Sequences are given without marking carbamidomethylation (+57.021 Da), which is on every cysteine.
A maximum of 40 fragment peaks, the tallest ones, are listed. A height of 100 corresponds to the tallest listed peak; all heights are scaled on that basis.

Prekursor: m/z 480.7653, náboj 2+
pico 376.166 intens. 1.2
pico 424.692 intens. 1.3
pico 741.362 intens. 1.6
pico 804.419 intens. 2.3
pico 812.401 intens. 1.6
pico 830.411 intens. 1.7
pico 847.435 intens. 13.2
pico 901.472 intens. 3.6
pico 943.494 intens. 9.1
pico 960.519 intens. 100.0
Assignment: RAAERSSAL - 0.60
Assignments:
pico 376.166 intens. 1.2 <?>
pico 424.692 intens. 1.3 <?>
pico 741.362 intens. 1.6 <b7-NH3>
pico 804.419 intens. 2.3 <y8>
pico 812.401 intens. 1.6 <b8-NH3>
pico 830.411 intens. 1.7 <?>
pico 847.435 intens. 13.2 <?>
pico 901.472 intens. 3.6 <?>
pico 943.494 intens. 9.1 <?>
pico 960.519 intens. 100.0 <p>

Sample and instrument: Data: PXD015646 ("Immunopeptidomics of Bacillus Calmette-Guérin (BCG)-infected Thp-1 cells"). Protease treatment was omitted before the peptides were measured. Data acquired on Orbitrap Fusion Lumos.